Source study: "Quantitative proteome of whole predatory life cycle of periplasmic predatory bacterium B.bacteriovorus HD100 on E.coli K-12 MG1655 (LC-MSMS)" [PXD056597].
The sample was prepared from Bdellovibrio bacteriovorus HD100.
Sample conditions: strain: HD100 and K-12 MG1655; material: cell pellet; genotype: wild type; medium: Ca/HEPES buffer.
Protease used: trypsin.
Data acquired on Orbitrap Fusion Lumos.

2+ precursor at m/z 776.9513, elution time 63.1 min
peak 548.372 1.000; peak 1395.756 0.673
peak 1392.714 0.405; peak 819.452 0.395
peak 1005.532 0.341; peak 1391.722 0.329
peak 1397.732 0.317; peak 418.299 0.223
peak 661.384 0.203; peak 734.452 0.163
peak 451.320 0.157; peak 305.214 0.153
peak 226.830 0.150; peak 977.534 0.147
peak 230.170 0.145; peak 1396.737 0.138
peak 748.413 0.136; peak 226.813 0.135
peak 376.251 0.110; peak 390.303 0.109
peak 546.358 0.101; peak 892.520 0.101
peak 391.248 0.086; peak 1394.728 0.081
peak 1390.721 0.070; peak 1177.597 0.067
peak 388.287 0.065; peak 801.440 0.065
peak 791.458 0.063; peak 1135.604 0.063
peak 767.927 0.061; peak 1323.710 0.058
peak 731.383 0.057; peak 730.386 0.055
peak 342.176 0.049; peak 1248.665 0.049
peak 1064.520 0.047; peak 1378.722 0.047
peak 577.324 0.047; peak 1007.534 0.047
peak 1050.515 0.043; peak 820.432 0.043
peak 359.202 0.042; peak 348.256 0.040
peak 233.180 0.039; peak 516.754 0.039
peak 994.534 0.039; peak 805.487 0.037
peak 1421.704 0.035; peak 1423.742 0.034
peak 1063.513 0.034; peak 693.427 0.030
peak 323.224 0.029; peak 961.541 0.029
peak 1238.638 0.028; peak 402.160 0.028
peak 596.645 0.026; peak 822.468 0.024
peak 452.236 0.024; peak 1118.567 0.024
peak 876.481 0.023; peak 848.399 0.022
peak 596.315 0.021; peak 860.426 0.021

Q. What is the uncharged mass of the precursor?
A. The expression (m/z − 1.00728) × 2 evaluates to 1551.888 Da.

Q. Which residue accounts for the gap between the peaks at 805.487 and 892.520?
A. A difference of 87.033 is observed; it matches serine (S), residue mass 87.032.

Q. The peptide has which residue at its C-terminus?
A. Lysine, i.e. K.

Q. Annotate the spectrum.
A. 451.320 -> y1 +K[TMTpro]; 548.372 -> y2 +P; 734.452 -> y3 +W; 805.487 -> y4 +A; 892.520 -> y5 +S; 1135.604 -> y7 +QD; 418.299 -> b1 +[TMTpro]-I; 546.358 -> b2 +Q; 661.384 -> b3 +D; 748.413 -> b4 +S; 819.452 -> b5 +A; 1005.532 -> b6 +W; 731.383 -> b4-NH3; 801.440 -> b5-H2O; 390.303 -> a1; 791.458 -> a5; 977.534 -> a6; 402.160 -> int QDSA; 305.214 -> whole tag

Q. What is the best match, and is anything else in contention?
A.
* [TMTpro]-IQDSAWPK[TMTpro] (99%)
Likely co-fragmented peptide: [TMTpro]-ALGFEGNLSPSR (2+, m/z 776.43): 359.202 -> y3; 693.427 -> b4; 730.386 -> y7; 822.468 -> b5; 1063.513 -> y10